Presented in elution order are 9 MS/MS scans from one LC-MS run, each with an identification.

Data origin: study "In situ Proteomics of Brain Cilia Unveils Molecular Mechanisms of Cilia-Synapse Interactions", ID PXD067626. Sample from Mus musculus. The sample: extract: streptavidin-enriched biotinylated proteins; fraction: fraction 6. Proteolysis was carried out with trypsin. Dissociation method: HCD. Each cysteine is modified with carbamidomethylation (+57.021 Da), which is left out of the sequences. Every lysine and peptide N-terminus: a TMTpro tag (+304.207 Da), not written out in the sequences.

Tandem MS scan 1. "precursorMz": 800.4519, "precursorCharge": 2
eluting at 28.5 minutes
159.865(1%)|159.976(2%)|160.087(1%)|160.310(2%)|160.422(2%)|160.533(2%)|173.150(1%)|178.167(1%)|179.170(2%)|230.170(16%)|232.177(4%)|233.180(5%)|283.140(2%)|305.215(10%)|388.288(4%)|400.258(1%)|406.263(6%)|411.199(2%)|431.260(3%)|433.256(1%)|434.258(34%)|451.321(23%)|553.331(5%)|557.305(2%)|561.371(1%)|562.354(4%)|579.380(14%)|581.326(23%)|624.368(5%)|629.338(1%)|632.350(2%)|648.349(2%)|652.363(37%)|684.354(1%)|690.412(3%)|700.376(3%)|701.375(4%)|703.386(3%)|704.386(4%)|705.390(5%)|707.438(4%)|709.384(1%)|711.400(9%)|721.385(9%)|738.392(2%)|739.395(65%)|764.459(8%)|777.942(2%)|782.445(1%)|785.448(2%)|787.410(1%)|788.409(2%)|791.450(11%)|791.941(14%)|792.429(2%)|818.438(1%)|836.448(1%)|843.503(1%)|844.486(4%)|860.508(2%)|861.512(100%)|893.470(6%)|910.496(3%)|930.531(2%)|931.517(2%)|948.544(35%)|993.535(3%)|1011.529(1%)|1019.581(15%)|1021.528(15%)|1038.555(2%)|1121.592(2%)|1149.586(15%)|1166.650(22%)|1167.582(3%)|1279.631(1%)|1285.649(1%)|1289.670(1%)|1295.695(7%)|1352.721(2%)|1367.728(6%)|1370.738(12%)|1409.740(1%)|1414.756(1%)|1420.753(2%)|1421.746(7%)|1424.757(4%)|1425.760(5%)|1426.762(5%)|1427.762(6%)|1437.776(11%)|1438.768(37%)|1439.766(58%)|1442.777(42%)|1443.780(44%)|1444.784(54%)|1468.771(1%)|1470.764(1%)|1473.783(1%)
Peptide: EFASPGQQK
Assignment confidence: 99%
Peak annotations:
| m/z | ion |
|---|---|
| 283.140 | internal PGQ |
| 305.215 | intact tag |
| 406.263 | a1 |
| 411.199 | internal PGQQ |
| 431.260 | y5^2 |
| 434.258 | b1 |
| 451.321 | y1 |
| 553.331 | a2 |
| 561.371 | y2-H2O |
| 562.354 | y2-NH3 |
| 579.380 | y2 |
| 581.326 | b2 |
| 624.368 | a3 |
| 652.363 | b3 |
| 690.412 | y3-NH3 |
| 707.438 | y3 |
| 711.400 | a4 |
| 721.385 | b4-H2O |
| 739.395 | b4 |
| 764.459 | y4 |
| 791.450 | precursor-H2O^2 |
| 791.941 | precursor-NH3^2 |
| 818.438 | b5-H2O |
| 836.448 | b5 |
| 844.486 | y5-NH3 |
| 861.512 | y5 |
| 893.470 | b6 |
| 930.531 | y6-H2O |
| 931.517 | y6-NH3 |
| 948.544 | y6 |
| 993.535 | a7 |
| 1019.581 | y7 |
| 1021.528 | b7 |
| 1121.592 | a8 |
| 1149.586 | b8 |
| 1166.650 | y8 |

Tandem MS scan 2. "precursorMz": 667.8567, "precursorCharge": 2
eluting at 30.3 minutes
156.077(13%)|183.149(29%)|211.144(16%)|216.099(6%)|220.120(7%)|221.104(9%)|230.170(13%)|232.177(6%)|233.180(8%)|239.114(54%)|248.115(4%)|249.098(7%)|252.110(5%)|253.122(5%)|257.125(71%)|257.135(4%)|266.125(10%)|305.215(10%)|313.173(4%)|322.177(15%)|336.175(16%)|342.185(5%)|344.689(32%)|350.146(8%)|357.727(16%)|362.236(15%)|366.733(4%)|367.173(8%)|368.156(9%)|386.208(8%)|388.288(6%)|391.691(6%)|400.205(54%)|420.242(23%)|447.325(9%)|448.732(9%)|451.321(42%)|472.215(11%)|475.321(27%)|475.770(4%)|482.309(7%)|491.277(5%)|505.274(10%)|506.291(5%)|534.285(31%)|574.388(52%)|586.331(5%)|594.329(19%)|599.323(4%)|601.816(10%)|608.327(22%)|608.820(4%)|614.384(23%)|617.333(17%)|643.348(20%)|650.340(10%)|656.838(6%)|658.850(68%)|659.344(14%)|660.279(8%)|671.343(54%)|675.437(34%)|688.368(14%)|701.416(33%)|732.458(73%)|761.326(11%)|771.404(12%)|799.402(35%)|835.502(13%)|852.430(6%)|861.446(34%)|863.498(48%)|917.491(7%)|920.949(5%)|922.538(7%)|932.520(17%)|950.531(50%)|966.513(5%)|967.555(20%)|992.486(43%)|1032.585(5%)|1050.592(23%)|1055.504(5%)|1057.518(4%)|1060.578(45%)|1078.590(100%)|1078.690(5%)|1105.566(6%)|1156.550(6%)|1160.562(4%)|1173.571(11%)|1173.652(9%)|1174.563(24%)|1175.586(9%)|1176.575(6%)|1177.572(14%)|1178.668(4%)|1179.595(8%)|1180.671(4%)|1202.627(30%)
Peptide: GLVTGMSQHT
Assignment confidence: 99%
Peak annotations:
| m/z | ion |
|---|---|
| 216.099 | internal SQ |
| 239.114 | y2-H2O |
| 257.125 | y2 |
| 266.125 | internal QH |
| 305.215 | intact tag |
| 362.236 | b1 |
| 367.173 | y3-H2O |
| 368.156 | y3-NH3 |
| 447.325 | a2 |
| 472.215 | y4 |
| 475.321 | b2 |
| 574.388 | b3 |
| 599.323 | b9-H2O^2 |
| 608.327 | b9^2 |
| 658.850 | precursor-H2O^2 |
| 659.344 | precursor-NH3^2 |
| 660.279 | y6 |
| 675.437 | b4 |
| 732.458 | b5 |
| 761.326 | y7 |
| 835.502 | a6 |
| 863.498 | b6 |
| 922.538 | a7 |
| 932.520 | b7-H2O |
| 950.531 | b7 |
| 1050.592 | a8 |
| 1060.578 | b8-H2O |
| 1078.590 | b8 |

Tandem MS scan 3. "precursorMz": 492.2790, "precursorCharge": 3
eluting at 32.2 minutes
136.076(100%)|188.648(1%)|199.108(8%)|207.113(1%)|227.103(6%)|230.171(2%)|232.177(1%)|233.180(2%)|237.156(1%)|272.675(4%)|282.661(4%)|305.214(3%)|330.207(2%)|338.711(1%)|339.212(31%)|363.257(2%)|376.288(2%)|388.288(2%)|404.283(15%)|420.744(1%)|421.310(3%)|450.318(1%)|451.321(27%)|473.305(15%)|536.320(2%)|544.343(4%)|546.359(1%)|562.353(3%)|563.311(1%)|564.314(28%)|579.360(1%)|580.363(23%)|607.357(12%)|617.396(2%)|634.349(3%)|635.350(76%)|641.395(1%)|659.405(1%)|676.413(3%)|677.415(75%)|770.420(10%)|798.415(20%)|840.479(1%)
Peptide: VCAYPEK
Assignment confidence: 99%
Peak annotations:
| m/z | ion |
|---|---|
| 136.076 | Imm-Y |
| 199.108 | internal PE-CO |
| 227.103 | internal PE |
| 305.214 | intact tag |
| 330.207 | y3-H2O^2 |
| 339.212 | y3^2 |
| 376.288 | a1 |
| 404.283 | b1 |
| 420.744 | y4^2 |
| 451.321 | y1 |
| 536.320 | a2 |
| 562.353 | y2-H2O |
| 564.314 | b2 |
| 580.363 | y2 |
| 607.357 | a3 |
| 635.350 | b3 |
| 659.405 | y3-H2O |
| 677.415 | y3 |
| 770.420 | a4 |
| 798.415 | b4 |
| 840.479 | y4 |

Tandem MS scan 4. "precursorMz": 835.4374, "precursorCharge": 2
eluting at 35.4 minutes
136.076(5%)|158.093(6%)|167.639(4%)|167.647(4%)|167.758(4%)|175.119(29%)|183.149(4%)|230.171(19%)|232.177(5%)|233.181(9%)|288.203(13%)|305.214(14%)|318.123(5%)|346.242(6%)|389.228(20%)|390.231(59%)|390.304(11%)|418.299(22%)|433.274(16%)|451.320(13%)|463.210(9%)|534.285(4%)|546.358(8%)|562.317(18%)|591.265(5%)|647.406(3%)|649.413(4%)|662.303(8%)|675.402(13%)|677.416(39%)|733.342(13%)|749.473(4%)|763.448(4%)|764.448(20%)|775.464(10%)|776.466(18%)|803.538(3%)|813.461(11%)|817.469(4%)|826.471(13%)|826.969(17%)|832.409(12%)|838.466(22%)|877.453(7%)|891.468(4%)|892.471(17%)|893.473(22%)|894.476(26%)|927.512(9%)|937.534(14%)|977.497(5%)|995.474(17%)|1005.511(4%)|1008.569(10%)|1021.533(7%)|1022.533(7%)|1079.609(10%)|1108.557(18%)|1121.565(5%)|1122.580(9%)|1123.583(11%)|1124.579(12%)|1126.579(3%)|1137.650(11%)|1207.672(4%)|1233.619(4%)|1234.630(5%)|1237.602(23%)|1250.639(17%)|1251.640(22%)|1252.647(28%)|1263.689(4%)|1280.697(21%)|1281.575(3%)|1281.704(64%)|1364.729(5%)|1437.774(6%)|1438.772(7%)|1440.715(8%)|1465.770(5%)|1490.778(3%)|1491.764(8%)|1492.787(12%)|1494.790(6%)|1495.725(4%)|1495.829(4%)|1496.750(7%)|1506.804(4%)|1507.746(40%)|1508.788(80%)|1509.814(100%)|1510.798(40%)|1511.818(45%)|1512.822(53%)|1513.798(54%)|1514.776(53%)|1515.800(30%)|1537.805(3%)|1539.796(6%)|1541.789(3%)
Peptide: QELYVAAQGACR
Assignment confidence: 99%
Peak annotations:
| m/z | ion |
|---|---|
| 136.076 | Imm-Y |
| 158.093 | y1-NH3 |
| 175.119 | y1 |
| 305.214 | intact tag |
| 318.123 | y2-NH3 |
| 433.274 | b1 |
| 463.210 | y4 |
| 562.317 | b2 |
| 591.265 | y5 |
| 647.406 | a3 |
| 662.303 | y6 |
| 675.402 | b3 |
| 733.342 | y7 |
| 832.409 | y8 |
| 838.466 | b4 |
| 937.534 | b5 |
| 995.474 | y9 |
| 1008.569 | b6 |
| 1079.609 | b7 |
| 1108.557 | y10 |
| 1207.672 | b8 |
| 1237.602 | y11 |

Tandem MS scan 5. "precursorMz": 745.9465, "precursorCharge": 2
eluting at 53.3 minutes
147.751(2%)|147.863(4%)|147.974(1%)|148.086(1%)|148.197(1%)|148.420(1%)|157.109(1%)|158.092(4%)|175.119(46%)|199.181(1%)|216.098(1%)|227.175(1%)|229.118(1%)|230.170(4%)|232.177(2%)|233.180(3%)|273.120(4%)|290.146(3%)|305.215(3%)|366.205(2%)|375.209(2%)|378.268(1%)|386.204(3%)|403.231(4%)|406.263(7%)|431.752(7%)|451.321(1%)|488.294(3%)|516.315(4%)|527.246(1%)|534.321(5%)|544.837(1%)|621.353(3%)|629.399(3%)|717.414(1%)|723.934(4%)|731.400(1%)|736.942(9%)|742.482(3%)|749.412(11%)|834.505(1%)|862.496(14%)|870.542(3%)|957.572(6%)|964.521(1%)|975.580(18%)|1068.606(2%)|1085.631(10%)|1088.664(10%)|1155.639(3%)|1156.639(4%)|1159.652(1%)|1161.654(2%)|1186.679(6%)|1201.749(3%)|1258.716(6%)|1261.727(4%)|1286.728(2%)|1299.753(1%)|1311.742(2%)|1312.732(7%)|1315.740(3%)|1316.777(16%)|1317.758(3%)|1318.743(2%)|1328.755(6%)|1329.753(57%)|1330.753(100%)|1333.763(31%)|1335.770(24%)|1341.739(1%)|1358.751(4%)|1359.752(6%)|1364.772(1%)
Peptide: TQSQLLIIDR
Assignment confidence: 99%
Peak annotations:
| m/z | ion |
|---|---|
| 157.109 | y1-H2O |
| 158.092 | y1-NH3 |
| 175.119 | y1 |
| 273.120 | y2-NH3 |
| 290.146 | y2 |
| 305.215 | intact tag |
| 378.268 | a1 |
| 386.204 | y3-NH3 |
| 403.231 | y3 |
| 406.263 | b1 |
| 516.315 | y4 |
| 534.321 | b2 |
| 621.353 | b3 |
| 629.399 | y5 |
| 731.400 | b4-H2O |
| 736.942 | precursor-H2O^2 |
| 742.482 | y6 |
| 749.412 | b4 |
| 834.505 | a5 |
| 862.496 | b5 |
| 870.542 | y7 |
| 957.572 | y8 |
| 975.580 | b6 |
| 1068.606 | y9-NH3 |
| 1085.631 | y9 |
| 1088.664 | b7 |
| 1201.749 | b8 |
| 1299.753 | b9-NH3 |
| 1316.777 | b9 |

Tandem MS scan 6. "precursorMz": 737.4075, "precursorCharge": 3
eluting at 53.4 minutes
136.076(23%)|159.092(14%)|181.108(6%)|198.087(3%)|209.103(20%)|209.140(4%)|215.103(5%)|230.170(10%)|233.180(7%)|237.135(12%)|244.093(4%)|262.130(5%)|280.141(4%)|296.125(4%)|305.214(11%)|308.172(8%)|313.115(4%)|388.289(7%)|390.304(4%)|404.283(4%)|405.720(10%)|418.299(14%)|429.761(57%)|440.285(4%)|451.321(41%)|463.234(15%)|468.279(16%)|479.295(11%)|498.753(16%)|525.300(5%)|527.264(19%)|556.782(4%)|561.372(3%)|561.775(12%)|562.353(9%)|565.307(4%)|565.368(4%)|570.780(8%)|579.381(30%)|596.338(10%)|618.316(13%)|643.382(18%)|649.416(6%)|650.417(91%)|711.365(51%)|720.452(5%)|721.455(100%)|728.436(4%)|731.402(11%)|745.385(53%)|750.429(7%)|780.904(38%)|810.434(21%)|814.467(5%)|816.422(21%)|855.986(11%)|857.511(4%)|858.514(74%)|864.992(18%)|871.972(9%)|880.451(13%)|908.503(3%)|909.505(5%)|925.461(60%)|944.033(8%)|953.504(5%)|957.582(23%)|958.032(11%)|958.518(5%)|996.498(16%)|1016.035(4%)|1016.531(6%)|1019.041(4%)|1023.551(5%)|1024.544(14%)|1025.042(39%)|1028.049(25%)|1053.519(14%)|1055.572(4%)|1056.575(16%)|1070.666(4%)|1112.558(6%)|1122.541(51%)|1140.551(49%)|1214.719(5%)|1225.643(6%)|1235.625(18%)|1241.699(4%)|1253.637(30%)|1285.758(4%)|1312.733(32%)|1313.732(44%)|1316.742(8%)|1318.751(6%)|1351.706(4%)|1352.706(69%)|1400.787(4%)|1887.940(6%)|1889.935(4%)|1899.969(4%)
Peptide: YGADVDAGSIVHAAQK
Assignment confidence: 99%
Peak annotations:
| m/z | ion |
|---|---|
| 136.076 | Imm-Y |
| 181.108 | internal HA-CO |
| 209.103 | internal HA |
| 209.140 | internal VH-CO |
| 215.103 | internal DV |
| 237.135 | internal VH |
| 244.093 | internal GAD |
| 280.141 | internal HAA |
| 305.214 | intact tag |
| 308.172 | internal VHA |
| 429.761 | y5^2 |
| 440.285 | a1 |
| 451.321 | y1 |
| 468.279 | b1 |
| 479.295 | y6^2 |
| 525.300 | b2 |
| 561.372 | y2-H2O |
| 562.353 | y2-NH3 |
| 579.381 | y2 |
| 596.338 | b3 |
| 643.382 | y10^2 |
| 650.417 | y3 |
| 711.365 | b4 |
| 721.455 | y4 |
| 731.402 | precursor-H2O^3 |
| 745.385 | b12^2 |
| 750.429 | y12^2 |
| 780.904 | b13^2 |
| 810.434 | b5 |
| 816.422 | b14^2 |
| 858.514 | y5 |
| 871.972 | y15^2 |
| 880.451 | b15^2 |
| 925.461 | b6 |
| 957.582 | y6 |
| 996.498 | b7 |
| 1053.519 | b8 |
| 1070.666 | y7 |
| 1112.558 | a9 |
| 1122.541 | b9-H2O |
| 1140.551 | b9 |
| 1214.719 | y9 |
| 1225.643 | a10 |
| 1235.625 | b10-H2O |
| 1253.637 | b10 |
| 1285.758 | y10 |
| 1352.706 | b11 |
| 1400.787 | y11 |

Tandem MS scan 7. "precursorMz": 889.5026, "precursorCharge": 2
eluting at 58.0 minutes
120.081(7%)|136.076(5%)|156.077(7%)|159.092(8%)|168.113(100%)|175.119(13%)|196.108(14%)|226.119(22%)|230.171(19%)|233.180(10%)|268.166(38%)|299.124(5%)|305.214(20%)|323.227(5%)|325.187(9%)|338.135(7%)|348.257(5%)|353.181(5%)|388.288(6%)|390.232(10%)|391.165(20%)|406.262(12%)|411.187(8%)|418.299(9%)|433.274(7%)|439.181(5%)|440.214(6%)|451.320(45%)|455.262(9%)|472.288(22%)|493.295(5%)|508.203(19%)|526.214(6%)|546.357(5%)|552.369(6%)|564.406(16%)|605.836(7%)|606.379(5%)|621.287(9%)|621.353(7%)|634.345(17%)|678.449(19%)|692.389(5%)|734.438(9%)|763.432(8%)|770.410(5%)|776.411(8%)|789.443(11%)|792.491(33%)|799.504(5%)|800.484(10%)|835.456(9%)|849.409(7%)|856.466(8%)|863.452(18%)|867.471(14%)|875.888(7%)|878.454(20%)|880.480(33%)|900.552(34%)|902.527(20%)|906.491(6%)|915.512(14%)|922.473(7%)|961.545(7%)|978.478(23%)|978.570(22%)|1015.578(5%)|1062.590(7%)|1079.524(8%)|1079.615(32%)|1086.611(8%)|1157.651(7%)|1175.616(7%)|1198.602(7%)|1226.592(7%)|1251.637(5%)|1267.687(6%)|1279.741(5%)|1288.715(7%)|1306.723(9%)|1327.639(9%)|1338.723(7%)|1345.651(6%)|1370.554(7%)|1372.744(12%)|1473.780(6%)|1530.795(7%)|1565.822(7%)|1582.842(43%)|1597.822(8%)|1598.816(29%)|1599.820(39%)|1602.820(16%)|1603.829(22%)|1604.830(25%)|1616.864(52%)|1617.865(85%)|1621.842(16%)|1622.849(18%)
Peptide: TSQAADTLTIPLSR
Assignment confidence: 99%
Peak annotations:
| m/z | ion |
|---|---|
| 175.119 | y1 |
| 305.214 | intact tag |
| 406.262 | b1 |
| 455.262 | y4-NH3 |
| 472.288 | y4 |
| 493.295 | b2 |
| 621.353 | b3 |
| 692.389 | b4 |
| 763.432 | b5 |
| 799.504 | y7 |
| 878.454 | b6 |
| 900.552 | y8 |
| 1015.578 | y9 |
| 1086.611 | y10 |
| 1157.651 | y11 |
| 1175.616 | b9-H2O |
| 1288.715 | b10-H2O |
| 1306.723 | b10 |
| 1372.744 | y13 |

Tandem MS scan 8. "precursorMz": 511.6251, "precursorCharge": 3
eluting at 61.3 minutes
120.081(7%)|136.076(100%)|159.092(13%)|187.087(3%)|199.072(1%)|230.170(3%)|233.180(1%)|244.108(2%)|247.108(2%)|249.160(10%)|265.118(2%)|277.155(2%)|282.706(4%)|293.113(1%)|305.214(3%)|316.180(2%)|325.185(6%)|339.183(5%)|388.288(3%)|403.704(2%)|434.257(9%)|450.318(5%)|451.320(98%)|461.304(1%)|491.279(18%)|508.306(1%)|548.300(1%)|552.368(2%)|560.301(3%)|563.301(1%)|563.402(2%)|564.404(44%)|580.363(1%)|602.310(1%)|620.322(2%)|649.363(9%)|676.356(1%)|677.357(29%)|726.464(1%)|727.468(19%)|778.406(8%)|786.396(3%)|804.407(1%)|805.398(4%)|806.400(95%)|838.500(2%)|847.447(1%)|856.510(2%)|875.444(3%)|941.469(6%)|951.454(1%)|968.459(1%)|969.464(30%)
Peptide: EGWEYLK
Assignment confidence: 99%
Peak annotations:
| m/z | ion |
|---|---|
| 136.076 | Imm-Y |
| 159.092 | Imm-W |
| 244.108 | internal GW |
| 249.160 | internal YL-CO |
| 265.118 | internal EY-CO |
| 277.155 | internal YL |
| 282.706 | y2^2 |
| 293.113 | internal EY |
| 305.214 | intact tag |
| 434.257 | b1 |
| 451.320 | y1 |
| 491.279 | b2 |
| 564.404 | y2 |
| 649.363 | a3 |
| 677.357 | b3 |
| 727.468 | y3 |
| 778.406 | a4 |
| 806.400 | b4 |
| 838.500 | y4-H2O |
| 856.510 | y4 |
| 941.469 | a5 |
| 951.454 | b5-H2O |
| 969.464 | b5 |

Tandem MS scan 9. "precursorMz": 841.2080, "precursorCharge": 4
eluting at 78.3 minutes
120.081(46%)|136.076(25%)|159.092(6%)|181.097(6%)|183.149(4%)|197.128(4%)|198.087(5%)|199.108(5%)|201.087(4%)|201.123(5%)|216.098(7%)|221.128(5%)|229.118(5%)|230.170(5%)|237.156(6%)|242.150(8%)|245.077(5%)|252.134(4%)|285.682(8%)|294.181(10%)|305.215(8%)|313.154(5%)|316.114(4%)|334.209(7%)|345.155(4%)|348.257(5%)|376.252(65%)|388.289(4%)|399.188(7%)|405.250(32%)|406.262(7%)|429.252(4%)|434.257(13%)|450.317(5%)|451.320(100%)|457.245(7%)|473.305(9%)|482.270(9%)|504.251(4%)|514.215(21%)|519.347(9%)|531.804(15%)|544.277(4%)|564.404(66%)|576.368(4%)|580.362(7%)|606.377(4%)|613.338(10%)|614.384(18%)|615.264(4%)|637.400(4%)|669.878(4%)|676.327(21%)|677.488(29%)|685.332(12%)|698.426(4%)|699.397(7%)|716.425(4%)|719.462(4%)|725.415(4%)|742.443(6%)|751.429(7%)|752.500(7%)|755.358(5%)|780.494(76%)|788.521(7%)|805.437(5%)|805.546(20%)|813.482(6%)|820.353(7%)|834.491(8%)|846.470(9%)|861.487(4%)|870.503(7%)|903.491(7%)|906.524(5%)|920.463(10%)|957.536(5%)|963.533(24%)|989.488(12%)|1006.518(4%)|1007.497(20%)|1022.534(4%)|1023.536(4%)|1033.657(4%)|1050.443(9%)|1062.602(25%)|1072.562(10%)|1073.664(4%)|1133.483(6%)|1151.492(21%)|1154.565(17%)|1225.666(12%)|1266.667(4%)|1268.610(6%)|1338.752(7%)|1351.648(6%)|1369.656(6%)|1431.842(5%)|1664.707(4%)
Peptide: APPPLPPVYSM(+15.99)ETETPTAEDIQLLK
Assignment confidence: 90%
Peak annotations:
| m/z | ion |
|---|---|
| 136.076 | Imm-Y |
| 294.181 | internal PPV |
| 305.215 | intact tag |
| 316.114 | internal AED |
| 348.257 | a1 |
| 376.252 | b1 |
| 399.188 | internal PTAE |
| 405.250 | internal PPPL |
| 451.320 | y1 |
| 457.245 | internal PPVY |
| 473.305 | b2 |
| 514.215 | internal PTAED |
| 544.277 | internal PPVYS |
| 564.404 | y2 |
| 677.488 | y3 |
| 716.425 | y10^2 |
| 752.500 | a5 |
| 780.494 | b5 |
| 788.521 | y4-NH3 |
| 805.546 | y4 |
| 1033.657 | y6 |
| 1073.664 | b8 |
| 1431.842 | y10 |